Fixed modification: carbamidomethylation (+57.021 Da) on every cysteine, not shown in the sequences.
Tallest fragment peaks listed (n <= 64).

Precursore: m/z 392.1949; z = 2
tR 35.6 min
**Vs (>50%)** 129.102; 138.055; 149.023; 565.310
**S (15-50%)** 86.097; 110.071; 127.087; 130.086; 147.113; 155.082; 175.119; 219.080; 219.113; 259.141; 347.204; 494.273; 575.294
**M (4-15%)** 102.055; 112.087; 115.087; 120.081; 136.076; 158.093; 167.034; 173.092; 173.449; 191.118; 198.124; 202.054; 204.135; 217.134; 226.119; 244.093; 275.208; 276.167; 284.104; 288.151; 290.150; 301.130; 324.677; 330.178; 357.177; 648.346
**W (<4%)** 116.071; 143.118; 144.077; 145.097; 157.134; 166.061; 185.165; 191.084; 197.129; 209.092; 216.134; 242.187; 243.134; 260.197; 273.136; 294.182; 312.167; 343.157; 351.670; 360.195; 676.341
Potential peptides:
  AM[Oxidation]AFATR (99%)
Error: +0.9 ppm
Cleavages seen: 5 of 6
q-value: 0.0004
Observed mass: 782.375 Da
Order not fixed by the main ion series: A1-M2
Ions assigned: R-17 immonium at 112.09; F immonium at 120.08; b2-64 at 155.08; y1-17 at 158.09; y1 at 175.12; a2 at 191.08; b2 at 219.08; b3-64 at 226.12; y2-17 at 259.14; y2 at 276.17; AFA internal at 290.15; y3-17 at 330.18; y3 at 347.20; parent-64(2+) at 360.20; y4 at 494.27; y5 at 565.31; y6-64 at 648.35

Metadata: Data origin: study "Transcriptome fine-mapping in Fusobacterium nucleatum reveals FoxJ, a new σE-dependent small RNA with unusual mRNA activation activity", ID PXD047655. The sample was prepared from Fusobacterium nucleatum subsp. nucleatum ATCC 23726. Conditions of this sample: strain: ATCC 23726; material: cells; genome: NZ_CP028109.1. enzyme=trypsin. Instrument: Orbitrap Fusion, HCD.